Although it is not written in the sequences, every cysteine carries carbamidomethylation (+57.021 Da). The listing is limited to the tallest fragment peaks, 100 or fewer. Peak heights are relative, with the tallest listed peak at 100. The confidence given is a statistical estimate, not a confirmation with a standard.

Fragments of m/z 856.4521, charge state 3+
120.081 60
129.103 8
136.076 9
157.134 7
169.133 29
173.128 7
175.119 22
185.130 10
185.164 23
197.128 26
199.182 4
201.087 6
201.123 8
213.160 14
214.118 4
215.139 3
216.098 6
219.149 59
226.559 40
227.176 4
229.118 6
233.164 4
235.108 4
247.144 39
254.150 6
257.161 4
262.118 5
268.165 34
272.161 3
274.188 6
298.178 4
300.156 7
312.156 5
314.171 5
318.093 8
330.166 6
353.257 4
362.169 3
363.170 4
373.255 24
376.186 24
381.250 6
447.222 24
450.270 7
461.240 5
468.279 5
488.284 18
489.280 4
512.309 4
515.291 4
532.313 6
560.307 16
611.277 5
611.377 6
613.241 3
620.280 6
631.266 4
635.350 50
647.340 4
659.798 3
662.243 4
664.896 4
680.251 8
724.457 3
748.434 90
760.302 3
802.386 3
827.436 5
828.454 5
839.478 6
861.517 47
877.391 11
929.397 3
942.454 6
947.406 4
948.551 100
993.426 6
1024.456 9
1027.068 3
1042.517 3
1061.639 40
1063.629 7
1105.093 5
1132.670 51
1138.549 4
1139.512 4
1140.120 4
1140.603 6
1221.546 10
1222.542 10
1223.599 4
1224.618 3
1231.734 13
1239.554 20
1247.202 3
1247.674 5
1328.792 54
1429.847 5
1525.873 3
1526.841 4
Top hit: FVEALSDDFNTPVALSIIFDVVR (99%)
Modifications: none; Molecular formula: C119H183N27O36; Error: +1.0 ppm; Share of listed intensity explained: 78%; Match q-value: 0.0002; Neutral mass: 2566.334 Da
Explained peaks: imm(F) = 120.08 | int(AL-CO) = 157.13 | int(PV-CO) = 169.13 | int(LS-CO) = 173.13 | y1+ = 175.12 | int(AL) = 185.13 | int(PV) = 197.13 | int(II-CO) = 199.18 | int(EA) = 201.09 | int(LS) = 201.12 | int(NT) = 216.10 | a2+ = 219.15 | int(II) = 227.18 | int(VE) = 229.12 | b2+ = 247.14 | int(ALS-H2O) = 254.15 | y2-NH3+ = 257.16 | int(FN) = 262.12 | int(PVA) = 268.17 | int(ALS) = 272.16 | y2+ = 274.19 | int(TPV) = 298.18 | int(VEA) = 300.16 | int(EAL) = 314.17 | int(SDD) = 318.09 | int(FDV) = 362.17 | y3+ = 373.26 | b3+ = 376.19 | int(PVAL) = 381.25 | b4+ = 447.22 | int(FDVV) = 461.24 | int(PVALS) = 468.28 | y4+ = 488.28 | a5+ = 532.31 | b5+ = 560.31 | y5+ = 635.35 | b6+ = 647.34 | y12++ = 664.90 | y6+ = 748.43 | y7+ = 861.52 | b8+ = 877.39 | y8+ = 948.55 | b9+ = 1024.46 | y9+ = 1061.64 | y10+ = 1132.67 | b11-H2O+ = 1221.55 | b11-H2O+ M+1 = 1222.54 | y11+ = 1231.73 | b11+ = 1239.55 | y12+ = 1328.79 | y13+ = 1429.85 | y14-H2O+ = 1525.87

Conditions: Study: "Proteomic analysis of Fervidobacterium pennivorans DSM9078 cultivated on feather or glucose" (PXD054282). Sample organism: Fervidobacterium pennivorans DSM 9078. Experimental condition: strain: DSM 9078; genome: CP003260. Enzyme: trypsin. MS instrument: Orbitrap Exploris 480.